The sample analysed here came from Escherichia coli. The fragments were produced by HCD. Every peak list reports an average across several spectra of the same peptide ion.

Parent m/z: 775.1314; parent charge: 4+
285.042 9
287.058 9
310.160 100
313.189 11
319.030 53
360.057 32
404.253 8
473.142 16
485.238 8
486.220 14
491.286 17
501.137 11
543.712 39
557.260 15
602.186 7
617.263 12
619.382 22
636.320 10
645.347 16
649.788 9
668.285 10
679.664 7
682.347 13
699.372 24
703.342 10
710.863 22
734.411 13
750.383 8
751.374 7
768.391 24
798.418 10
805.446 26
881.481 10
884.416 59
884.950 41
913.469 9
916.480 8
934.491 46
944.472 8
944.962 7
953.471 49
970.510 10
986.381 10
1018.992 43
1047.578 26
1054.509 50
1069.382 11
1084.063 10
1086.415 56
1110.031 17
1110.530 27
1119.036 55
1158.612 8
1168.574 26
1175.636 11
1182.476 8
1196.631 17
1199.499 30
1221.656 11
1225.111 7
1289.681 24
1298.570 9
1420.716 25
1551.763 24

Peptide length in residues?
Number of residues: 28.

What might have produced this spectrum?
{"VNVGDTLC(cam)IVEAM(ox)KMMNQIEADKSGTVK": "85%", "VNVGDTLC(cam)IVEAMKM(ox)MNQIEADKSGTVK": "10%"}

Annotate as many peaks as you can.
b3: 313.189
y4: 404.253
b5: 485.238
y5: 491.286
y6: 619.382
y12^2+: 645.347
b7-NH3: 682.347
b7: 699.372
y13^2+: 710.863
y7: 734.411
y8: 805.446
y9-H2O: 916.480
y9: 934.491
y10: 1047.578
y11-NH3: 1158.612
y11: 1175.636
y12: 1289.681
y13: 1420.716
y14: 1551.763

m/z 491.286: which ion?
The ion at m/z 491.286 is y5, corresponding to the last 5 residues (SGTVK), charge 1+.